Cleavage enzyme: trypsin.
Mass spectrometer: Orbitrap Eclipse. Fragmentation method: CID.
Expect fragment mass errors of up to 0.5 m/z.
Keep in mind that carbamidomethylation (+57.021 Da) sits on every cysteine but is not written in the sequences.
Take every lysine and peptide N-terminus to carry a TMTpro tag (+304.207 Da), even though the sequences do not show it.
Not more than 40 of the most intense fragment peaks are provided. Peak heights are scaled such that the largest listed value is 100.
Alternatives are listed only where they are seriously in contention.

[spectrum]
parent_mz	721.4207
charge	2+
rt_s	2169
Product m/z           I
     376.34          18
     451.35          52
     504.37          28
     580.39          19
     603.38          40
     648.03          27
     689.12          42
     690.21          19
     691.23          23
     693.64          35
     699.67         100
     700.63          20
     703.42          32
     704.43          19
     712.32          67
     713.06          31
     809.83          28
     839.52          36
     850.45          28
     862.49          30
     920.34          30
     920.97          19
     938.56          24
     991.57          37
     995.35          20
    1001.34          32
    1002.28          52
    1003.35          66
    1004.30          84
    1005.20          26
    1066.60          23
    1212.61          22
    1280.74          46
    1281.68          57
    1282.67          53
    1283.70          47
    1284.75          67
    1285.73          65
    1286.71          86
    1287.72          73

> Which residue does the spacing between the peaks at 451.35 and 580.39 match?
Observed difference: 129.04. Matching residue: glutamate (E). Residue mass: 129.04.

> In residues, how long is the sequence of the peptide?
It has 7 residues.

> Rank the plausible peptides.
AQVMQEK (prob. 99%)

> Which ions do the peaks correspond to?
376.34 b1, 451.35 y1, 504.37 b2, 580.39 y2, 603.38 b3, 712.32 p-H2O^2, 839.52 y4, 862.49 b5, 938.56 y5, 991.57 b6, 1066.60 y6

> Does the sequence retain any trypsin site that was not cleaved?
There are none.

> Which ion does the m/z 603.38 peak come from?
Assignment for m/z 603.38: b3, i.e. the first 3 residues (AQV), charge 1+.

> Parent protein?
Coiled-coil domain-containing protein 127 (CCDC127, Q96BQ5), residues 125 to 131.

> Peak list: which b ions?
b1, b2, b3, b5 and b6.